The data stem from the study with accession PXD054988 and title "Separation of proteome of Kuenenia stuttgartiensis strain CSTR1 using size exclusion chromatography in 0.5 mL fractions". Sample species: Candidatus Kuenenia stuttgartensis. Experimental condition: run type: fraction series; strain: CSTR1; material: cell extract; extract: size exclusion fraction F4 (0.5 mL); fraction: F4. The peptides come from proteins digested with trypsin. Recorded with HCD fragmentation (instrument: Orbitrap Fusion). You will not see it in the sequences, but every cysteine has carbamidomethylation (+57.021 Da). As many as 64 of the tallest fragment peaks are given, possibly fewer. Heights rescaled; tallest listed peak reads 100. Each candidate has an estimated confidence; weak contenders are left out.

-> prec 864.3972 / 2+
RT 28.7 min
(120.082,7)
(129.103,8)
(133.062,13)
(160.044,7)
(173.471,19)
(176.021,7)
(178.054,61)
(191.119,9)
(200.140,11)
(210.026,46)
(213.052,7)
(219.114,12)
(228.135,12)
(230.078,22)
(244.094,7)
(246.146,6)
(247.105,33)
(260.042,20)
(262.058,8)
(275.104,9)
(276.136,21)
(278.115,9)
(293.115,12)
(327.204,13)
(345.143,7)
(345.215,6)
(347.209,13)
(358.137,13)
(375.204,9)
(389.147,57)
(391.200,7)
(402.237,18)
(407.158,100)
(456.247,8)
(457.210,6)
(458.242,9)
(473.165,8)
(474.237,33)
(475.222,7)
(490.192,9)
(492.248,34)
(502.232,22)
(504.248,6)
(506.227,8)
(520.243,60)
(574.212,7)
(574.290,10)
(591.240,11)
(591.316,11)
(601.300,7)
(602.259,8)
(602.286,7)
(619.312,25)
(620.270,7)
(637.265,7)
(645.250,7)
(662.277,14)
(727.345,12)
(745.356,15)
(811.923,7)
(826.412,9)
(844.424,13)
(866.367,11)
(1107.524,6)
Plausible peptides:
  AFGVEGTTVGFATDGANN - very high
Modifications: none
Elemental formula: C74H110N20O28
Calculated monoisotopic mass: 1726.7798 Da
Cleavages seen: 10 of 17
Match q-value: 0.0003
Peak annotations:
133.062 → y1
247.105 → y2
490.192 → y5
591.240 → y6
662.277 → y7
866.367 → y9
219.114 → b2
276.136 → b3
375.204 → b4
504.248 → b5
230.078 → y2-NH3
358.137 → y4-NH3
473.165 → y5-NH3
574.212 → y6-NH3
645.250 → y7-NH3
745.356 → b8-H2O
844.424 → b9-H2O
191.119 → a2
347.209 → a4
244.094 → int DGA
345.143 → int ATDG
120.082 → imm(F)